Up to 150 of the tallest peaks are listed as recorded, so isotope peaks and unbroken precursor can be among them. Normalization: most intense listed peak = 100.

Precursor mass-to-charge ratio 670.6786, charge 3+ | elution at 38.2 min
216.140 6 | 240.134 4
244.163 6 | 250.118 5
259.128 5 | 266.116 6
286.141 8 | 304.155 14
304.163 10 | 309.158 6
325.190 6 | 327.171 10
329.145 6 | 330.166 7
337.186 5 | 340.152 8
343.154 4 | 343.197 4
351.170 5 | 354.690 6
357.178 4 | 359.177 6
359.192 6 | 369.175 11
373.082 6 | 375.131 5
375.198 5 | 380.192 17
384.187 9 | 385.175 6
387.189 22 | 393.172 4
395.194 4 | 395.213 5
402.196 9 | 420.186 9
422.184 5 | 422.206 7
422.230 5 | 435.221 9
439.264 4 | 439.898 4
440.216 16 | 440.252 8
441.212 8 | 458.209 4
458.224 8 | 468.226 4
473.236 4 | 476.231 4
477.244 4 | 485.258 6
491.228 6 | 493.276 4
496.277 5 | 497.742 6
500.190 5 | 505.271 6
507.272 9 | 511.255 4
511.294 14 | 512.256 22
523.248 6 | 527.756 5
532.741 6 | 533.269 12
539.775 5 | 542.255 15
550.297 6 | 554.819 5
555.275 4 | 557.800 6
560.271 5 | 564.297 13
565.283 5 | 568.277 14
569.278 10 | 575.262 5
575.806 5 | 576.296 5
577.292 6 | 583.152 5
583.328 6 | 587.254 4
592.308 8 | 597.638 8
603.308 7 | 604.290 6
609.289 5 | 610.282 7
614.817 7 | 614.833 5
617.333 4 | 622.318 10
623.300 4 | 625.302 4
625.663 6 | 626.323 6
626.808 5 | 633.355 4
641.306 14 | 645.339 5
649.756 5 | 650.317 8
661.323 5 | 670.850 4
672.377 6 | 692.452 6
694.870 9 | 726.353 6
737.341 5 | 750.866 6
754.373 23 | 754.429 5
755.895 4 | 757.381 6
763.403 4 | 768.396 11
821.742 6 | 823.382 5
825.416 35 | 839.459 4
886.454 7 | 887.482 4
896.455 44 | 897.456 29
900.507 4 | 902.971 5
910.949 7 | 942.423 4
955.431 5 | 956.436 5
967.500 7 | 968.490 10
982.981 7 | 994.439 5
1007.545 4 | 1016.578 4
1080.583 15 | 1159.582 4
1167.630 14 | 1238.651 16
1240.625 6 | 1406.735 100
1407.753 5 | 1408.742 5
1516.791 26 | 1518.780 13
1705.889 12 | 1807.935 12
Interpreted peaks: 304.163 [y2+], 375.198 [y3+], 512.256 [y4+], 641.306 [y5+], 754.373 [y6+], 825.416 [y7+], 896.455 [y8+], 967.500 [y9+], 1080.583 [y10+], 1167.630 [y11+], 1238.651 [y12+], 1406.735 [y14+], 1807.935 [y18+], 304.155 [b3+], 476.231 [b5+], 604.290 [b6+], 623.300 [y5-H2O+], 369.175 [y6-NH3++], 440.216 [y8-NH3++], 575.806 [y11-NH3++], 694.870 [y14-H2O++], 1516.791 [y15-H2O+], 286.141 [b3-H2O+], 387.189 [b4-H2O+], 458.224 [b5-H2O+], 576.296 [a6+], 240.134 [internal-PAA], 343.197 [internal-AASL], 380.192 [internal-LEH], 402.196 [internal-TTAQ], 440.252 [internal-PAASL], 897.456 [y8+ M+1]
Proposed sequence: TTTTAQPAASLAAALEHAER
Probability: 99%
Formula: C84H140N26O31
Precursor mass error: -1.9 ppm
Share of listed intensity explained: 42%
Bond coverage: 15 of 19
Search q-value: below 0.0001
Protein: Tetratricopeptide repeat family protein (CCNA_03228, A0A0H3CBU7)
Organism: Caulobacter vibrioides
Neutral mass: 2009.014 Da

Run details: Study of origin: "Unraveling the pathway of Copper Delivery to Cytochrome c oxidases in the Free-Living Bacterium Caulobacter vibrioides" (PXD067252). Derived from Caulobacter vibrioides NA1000. Sample details: strain: NA1000; material: whole cells. Proteins were proteolysed with trypsin. For these measurements the instrument was timsTOF Pro.